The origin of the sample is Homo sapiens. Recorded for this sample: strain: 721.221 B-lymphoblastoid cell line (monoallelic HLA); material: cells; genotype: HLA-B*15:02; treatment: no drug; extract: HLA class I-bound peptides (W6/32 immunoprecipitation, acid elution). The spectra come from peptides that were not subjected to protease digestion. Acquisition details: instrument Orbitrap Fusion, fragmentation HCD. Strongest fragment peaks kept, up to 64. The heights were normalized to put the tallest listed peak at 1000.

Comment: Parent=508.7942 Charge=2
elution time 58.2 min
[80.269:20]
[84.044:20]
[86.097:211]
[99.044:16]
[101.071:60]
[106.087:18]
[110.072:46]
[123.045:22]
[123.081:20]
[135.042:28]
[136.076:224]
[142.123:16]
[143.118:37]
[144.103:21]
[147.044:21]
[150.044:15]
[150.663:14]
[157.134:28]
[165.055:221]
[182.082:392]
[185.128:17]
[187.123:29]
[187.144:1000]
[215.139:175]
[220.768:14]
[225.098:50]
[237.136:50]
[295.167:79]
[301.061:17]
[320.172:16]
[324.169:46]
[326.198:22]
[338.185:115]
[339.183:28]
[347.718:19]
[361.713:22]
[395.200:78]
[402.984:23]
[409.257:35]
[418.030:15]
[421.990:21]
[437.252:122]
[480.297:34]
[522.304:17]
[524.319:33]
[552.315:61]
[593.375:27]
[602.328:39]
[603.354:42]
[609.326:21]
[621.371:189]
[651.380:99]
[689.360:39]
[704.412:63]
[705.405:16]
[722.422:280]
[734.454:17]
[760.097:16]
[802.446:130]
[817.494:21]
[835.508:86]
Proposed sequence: TLLSHVALY
ID confidence: 0.99
Mods: none | Formula: C48H77N11O13 | Calculated monoisotopic mass: 1015.5702 Da | Precursor error: +3.6 ppm | Cleavages seen: 7 of 8 | Measured neutral mass: 1015.574 Da | Order not shown by the fragments: T1-L2
Marked peaks:
mz,ion
86.097,Imm-L/I
110.072,Imm-H
136.076,Imm-Y
157.134,int AL-CO
182.082,y1
185.128,int AL
187.144,a2
215.139,b2
225.098,int SH
237.136,int HV
295.167,y2
320.172,int LSH-H2O
324.169,int SHV
326.198,b6^2
338.185,int LSH
361.713,b7^2
409.257,b8-H2O^2
437.252,int LSHV
524.319,a5
552.315,b5
602.328,y5
651.380,b6
689.360,y6
704.412,b7-H2O
722.422,b7
802.446,y7
817.494,b8-H2O
835.508,b8